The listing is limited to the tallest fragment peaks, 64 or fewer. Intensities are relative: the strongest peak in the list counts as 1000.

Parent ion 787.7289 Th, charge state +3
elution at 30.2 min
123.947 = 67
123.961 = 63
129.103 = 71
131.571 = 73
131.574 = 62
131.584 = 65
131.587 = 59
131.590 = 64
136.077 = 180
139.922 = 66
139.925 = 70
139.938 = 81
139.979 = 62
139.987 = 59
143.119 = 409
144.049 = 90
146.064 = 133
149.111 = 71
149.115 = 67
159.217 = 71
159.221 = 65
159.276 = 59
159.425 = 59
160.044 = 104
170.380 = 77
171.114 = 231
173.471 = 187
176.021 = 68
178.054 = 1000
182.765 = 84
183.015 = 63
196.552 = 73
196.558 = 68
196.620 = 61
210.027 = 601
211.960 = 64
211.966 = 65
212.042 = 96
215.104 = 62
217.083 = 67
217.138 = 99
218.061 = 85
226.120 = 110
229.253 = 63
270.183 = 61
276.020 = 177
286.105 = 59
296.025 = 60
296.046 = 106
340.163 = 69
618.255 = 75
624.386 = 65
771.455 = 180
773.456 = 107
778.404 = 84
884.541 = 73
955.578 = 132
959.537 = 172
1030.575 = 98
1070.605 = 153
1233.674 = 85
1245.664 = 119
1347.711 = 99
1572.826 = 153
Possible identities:
1. GIVDTSSEPQNYDAIFNHLLK | high, 99%
Monoisotopic mass: 2360.1648 Da | Precursor error: +0.0 ppm | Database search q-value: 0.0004 | Protein: Chaperone protein HtpG (HtpG, Q1PZN3) | Order taken from the database: G1-I2, D4-E8, P9-Q10, N17-K21
Matched peaks:
143.119 → a2
171.114 → b2
136.077 → Y immonium
771.455 → y6
1572.826 → y13
1070.605 → y9
955.578 → y8
1347.711 → y11
1233.674 → y10
778.404 → y13-NH3++
618.255 → internal-PQNYD
884.541 → y7
129.103 → y1-H2O
340.163 → internal-PQN
624.386 → y5
270.183 → b3

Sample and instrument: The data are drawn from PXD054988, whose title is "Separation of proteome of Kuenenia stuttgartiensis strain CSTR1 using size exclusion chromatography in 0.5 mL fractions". Organism: Candidatus Kuenenia stuttgartensis. The sample: run type: fraction series; strain: CSTR1; material: cell extract; extract: size exclusion fraction F18 (0.5 mL); fraction: F18. Enzyme: trypsin. The spectra come from Orbitrap Fusion, and fragmentation was by HCD.